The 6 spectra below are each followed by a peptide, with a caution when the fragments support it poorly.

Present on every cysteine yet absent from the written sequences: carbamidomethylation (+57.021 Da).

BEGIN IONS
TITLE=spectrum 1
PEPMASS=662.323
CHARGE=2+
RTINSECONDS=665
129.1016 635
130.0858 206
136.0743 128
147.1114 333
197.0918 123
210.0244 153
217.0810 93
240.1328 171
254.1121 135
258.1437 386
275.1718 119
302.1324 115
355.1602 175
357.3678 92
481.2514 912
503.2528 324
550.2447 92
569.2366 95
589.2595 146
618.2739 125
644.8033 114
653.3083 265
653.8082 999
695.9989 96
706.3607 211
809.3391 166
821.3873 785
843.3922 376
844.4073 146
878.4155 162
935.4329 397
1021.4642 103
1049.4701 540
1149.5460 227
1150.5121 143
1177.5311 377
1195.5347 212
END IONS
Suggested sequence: VN[Ammonia-loss]GARPGADGGNQK, probability 70%
Ions assigned: 129.1016 is y(1)-H2O, 130.0858 is y(1)-NH3, 147.1114 is y(1), 197.0918 is b(2), 254.1121 is b(3), 258.1437 is y(2)-NH3, 275.1718 is y(2), 481.2514 is b(5), 503.2528 is y(5), 589.2595 is b(13)++, 618.2739 is y(6), 653.3083 is prec-H2O++, 653.8082 is prec-NH3++, 706.3607 is b(8), 821.3873 is b(9), 843.3922 is y(9), 878.4155 is b(10), 935.4329 is b(11), 1049.4701 is b(12), 1177.5311 is b(13)

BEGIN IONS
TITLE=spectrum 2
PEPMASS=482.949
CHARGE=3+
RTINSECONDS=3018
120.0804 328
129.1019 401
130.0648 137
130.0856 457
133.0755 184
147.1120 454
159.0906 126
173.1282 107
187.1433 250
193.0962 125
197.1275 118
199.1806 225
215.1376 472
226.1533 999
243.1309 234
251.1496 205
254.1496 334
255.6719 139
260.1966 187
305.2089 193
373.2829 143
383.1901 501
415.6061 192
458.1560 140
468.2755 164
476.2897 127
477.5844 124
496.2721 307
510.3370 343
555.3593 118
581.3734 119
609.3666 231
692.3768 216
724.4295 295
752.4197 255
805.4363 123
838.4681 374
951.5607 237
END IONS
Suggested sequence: GT[Dehydrated]IEILNDVHLIK, probability 55%; or GTIE[Dehydrated]ILNDVHLIK, probability 35%
Ions assigned for the first candidate: 129.1019 is y(1)-H2O, 130.0856 is y(1)-NH3, 147.1120 is y(1), 187.1433 is y(3)++, 197.1275 is int. T[Dehydrated]I, 215.1376 is int. IE-CO, 226.1533 is a(3), 243.1309 is int. IE, 251.1496 is int. HL, 254.1496 is b(3), 255.6719 is y(4)++, 260.1966 is y(2), 305.2089 is y(5)++, 373.2829 is y(3), 383.1901 is b(4), 476.2897 is y(8)++, 496.2721 is b(5), 510.3370 is y(4), 609.3666 is b(6), 724.4295 is y(6), 838.4681 is y(7), 951.5607 is y(8)

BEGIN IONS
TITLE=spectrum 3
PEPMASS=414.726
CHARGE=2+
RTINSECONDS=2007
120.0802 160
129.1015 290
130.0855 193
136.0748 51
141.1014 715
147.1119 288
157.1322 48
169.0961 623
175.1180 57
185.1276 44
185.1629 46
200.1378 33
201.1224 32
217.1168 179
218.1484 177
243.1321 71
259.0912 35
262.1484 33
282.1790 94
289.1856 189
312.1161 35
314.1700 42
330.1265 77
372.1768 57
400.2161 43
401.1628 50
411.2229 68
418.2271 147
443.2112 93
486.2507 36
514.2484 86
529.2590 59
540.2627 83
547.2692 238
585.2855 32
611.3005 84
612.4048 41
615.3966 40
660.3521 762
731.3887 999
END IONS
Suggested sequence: PALEEAAK, probability 99%
Bond coverage: 7 of 7
Order not shown by the fragments: none
Ions assigned: 129.1015 is y(1)-H2O, 130.0855 is y(1)-NH3, 141.1014 is a(2), 147.1119 is y(1), 157.1322 is int. AL-CO, 169.0961 is b(2), 185.1276 is int. AL, 200.1378 is y(2)-H2O, 201.1224 is y(2)-NH3, 218.1484 is y(2), 243.1321 is int. LE, 259.0912 is int. EE, 282.1790 is b(3), 289.1856 is y(3), 312.1161 is int. EEA-H2O, 314.1700 is int. ALE, 330.1265 is int. EEA, 372.1768 is int. LEE, 400.2161 is y(4)-H2O, 401.1628 is int. EEAA, 411.2229 is b(4), 418.2271 is y(4), 443.2112 is int. ALEE, 529.2590 is y(5)-H2O, 540.2627 is b(5), 547.2692 is y(5), 611.3005 is b(6), 660.3521 is y(6), 731.3887 is y(7)

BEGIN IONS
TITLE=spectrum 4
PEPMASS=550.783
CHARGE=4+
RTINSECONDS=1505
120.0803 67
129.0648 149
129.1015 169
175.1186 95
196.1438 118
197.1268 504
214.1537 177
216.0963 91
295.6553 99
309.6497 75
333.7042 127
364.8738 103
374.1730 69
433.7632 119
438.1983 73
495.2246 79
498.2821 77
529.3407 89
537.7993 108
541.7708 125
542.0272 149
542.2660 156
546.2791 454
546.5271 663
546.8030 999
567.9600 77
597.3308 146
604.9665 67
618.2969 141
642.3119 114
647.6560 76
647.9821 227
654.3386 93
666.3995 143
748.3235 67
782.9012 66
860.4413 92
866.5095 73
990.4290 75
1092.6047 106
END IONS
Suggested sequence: no reliable match

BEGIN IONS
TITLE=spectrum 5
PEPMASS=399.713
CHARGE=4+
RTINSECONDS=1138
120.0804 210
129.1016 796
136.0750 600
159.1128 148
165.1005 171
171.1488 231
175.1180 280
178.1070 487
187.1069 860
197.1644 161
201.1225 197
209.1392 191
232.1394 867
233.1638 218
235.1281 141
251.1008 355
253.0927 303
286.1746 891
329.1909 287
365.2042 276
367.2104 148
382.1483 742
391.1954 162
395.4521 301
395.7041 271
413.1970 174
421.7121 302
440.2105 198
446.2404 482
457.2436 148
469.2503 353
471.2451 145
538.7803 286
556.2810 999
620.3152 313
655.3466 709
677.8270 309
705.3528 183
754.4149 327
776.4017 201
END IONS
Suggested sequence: KLDYGQHVVSGT[Dehydrated]PGR, probability 85%
Bond coverage: 11 of 14
Order not shown by the fragments: K1-L2, G5-Q6, G11-T12
Ions assigned: 136.0750 is Y immonium, 159.1128 is int. VS-CO, 165.1005 is y(3)++, 175.1180 is y(1), 187.1069 is int. VS, 232.1394 is y(2), 235.1281 is y(5)++, 286.1746 is int. VVS, 329.1909 is y(3), 395.4521 is prec-NH3++++, 395.7041 is prec-NH3++++ 13C, 413.1970 is b(7)-NH3++, 421.7121 is b(7)++, 446.2404 is y(9)++, 469.2503 is y(5), 471.2451 is b(8)++, 538.7803 is y(11)++, 556.2810 is y(6), 620.3152 is y(12)++, 655.3466 is y(7), 677.8270 is y(13)++, 705.3528 is b(6), 754.4149 is y(8)

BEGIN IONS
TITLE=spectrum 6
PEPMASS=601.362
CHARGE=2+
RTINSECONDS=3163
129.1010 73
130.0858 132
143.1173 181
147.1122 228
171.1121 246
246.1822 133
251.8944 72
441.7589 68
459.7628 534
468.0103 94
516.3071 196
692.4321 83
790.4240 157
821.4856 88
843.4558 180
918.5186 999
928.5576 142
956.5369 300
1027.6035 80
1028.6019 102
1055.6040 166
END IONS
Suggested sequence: GLLPETPLIVK + a sodium ion in place of a proton (+21.982 Da) (site open), probability 90%
Ions assigned: 129.1010 is y(1)-H2O, 130.0858 is y(1)-NH3, 143.1173 is a(2), 147.1122 is y(1), 171.1121 is b(2), 246.1822 is y(2), 459.7628 is y(8)++, 516.3071 is y(9)++, 843.4558 is b(8), 918.5186 is y(8), 956.5369 is b(9), 1055.6040 is b(10)

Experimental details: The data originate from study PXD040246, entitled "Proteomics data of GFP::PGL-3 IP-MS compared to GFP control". Organism: Caenorhabditis elegans. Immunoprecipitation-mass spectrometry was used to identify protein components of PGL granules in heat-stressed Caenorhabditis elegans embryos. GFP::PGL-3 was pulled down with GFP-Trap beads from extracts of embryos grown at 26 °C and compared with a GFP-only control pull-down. Conditions of this sample: material: embryos; treatment: heat stress (26 °C); extract: GFP-Trap immunoprecipitation. Enzyme: trypsin. Instrument used: Orbitrap Exploris 480. Fragmentation used: HCD.